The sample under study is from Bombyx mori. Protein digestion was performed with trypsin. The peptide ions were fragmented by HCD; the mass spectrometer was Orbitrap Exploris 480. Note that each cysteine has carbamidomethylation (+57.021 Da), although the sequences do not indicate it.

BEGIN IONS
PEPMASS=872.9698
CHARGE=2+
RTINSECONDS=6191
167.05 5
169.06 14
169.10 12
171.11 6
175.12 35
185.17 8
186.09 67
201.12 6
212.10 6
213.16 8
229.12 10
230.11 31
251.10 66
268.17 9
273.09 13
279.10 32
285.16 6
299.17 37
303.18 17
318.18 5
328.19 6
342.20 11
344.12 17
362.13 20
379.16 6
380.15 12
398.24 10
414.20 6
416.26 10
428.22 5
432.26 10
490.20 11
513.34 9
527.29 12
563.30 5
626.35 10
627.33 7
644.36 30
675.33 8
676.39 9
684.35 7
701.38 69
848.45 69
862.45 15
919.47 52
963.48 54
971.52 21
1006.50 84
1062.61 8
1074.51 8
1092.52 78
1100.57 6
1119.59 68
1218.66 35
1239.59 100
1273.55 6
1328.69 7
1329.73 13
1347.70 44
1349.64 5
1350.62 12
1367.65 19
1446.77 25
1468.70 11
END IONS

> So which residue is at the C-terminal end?
That is arginine (R).

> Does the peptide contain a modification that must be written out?
No, none.

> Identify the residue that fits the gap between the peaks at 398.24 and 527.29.
gap=129.05; residue=glutamate (E); residue mass=129.04

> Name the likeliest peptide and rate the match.
GQIVEVLSGGELMSVAR (99%)

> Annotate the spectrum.
169.06	b2-NH3
175.12	y1
186.09	b2
299.17	b3
328.19	internal-VEV
342.20	internal-IVE
398.24	b4
432.26	y4
527.29	b5
563.30	y5
626.35	b6
676.39	y6
862.45	y8
919.47	y9
1006.50	y10
1119.59	y11
1218.66	y12
1347.70	y13
1446.77	y14
Further peaks fit a co-eluting peptide: DYTQFEDFGPMLQR (2+, m/z 873.89): b2 279.10, y2 303.18, b3 380.15, y3 416.26, y5 644.36, y6 701.38, y7 848.45, y8 963.48, y9 1092.52, y10 1239.59, y11 1367.65, y12 1468.70